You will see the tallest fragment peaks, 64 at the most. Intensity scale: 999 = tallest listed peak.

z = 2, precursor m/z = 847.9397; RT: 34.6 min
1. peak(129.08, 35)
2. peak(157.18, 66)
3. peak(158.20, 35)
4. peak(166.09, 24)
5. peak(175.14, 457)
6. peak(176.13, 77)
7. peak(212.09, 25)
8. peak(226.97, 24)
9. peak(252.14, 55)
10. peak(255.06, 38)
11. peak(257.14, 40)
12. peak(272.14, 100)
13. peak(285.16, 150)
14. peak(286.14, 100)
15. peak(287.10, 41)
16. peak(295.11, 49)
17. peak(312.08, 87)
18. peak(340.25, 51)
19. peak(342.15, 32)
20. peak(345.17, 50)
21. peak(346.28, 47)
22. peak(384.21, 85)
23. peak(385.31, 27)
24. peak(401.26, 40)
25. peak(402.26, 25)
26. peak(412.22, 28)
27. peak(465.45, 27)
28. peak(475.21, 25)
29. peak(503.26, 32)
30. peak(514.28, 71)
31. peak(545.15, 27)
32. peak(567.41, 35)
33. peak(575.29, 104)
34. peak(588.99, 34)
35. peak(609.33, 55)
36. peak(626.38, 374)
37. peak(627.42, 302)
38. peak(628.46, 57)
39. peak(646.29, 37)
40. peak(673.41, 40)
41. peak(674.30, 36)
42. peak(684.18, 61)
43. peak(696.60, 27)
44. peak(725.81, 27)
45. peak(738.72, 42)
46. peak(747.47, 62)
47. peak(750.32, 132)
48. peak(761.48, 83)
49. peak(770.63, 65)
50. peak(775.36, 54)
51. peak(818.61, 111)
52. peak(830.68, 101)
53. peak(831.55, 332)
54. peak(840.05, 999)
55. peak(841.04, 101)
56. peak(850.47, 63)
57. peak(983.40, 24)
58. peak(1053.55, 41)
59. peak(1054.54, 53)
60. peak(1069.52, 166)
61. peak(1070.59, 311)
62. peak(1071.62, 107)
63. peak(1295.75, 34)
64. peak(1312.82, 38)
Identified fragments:
y1 +R	175.14
y2 +H	312.08
y4 +KW	626.38
y8	1053.55
b2 +RD	272.14
b3 +E	401.26
b4 +L	514.28
b9	1069.52
y1-18	157.18
y2-17	295.11
y4-17	609.33
b2-17	255.06
b3-17	384.21
a1	129.08
b3-17 13C	385.31
Candidate peptides:
- RDELQAQIDKWHR: 0.99
Theoretical neutral mass: 1693.8649 Da
Mass error: -0.0 ppm
Matched intensity: 28%
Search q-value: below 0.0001
Organism: Mycolicibacterium smegmatis
Order taken from the database: R1-D2, A6-D9, K10-W11

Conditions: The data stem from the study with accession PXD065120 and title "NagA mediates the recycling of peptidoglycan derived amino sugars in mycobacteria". Origin (species): Mycolicibacterium smegmatis. Digested with trypsin. Measurements were performed with Orbitrap Fusion as the instrument. MS2 resolution: low (0.5 m/z tolerance).